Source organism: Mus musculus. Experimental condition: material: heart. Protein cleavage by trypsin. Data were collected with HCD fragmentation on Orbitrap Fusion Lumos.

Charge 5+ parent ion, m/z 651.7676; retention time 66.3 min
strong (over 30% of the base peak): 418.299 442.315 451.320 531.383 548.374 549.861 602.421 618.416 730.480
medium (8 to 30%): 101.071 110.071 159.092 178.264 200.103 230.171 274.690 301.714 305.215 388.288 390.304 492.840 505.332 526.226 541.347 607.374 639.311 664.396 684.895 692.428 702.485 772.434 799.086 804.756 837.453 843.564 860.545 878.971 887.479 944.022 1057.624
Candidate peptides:
1) [TMTpro]-ILAQITGTEHLTESENDNTK[TMTpro]K[TMTpro] [0.99]
Elemental formula: C122[13C]21H239N31[15N]6O47 | Theoretical neutral mass: 3253.7976 Da | Explained intensity: 71% | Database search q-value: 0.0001 | Protein: PDZ and LIM domain protein 5 (Pdlim5, Q8CI51) | Protein positions: 285-305 | Measured neutral mass: 3253.802 Da | Order not fixed by the main ion series: T6-H10, T12-E13, S14-E15
Labelled peaks: 101.071: imm(Q), 110.071: imm(H), 200.103: int AQ, 305.215: whole tag, 390.304: a1, 418.299: b1, 442.315: y2++, 451.320: y1, 492.840: y3++, 531.383: b2, 541.347: y4-NH3++, 549.861: y4++, 602.421: b3, 607.374: y5++, 664.396: y6++, 684.895: b10++, 702.485: a4, 730.480: b4, 772.434: y8++, 804.756: y16+++, 843.564: b5, 878.971: y10-NH3++, 887.479: y10++, 944.022: y11++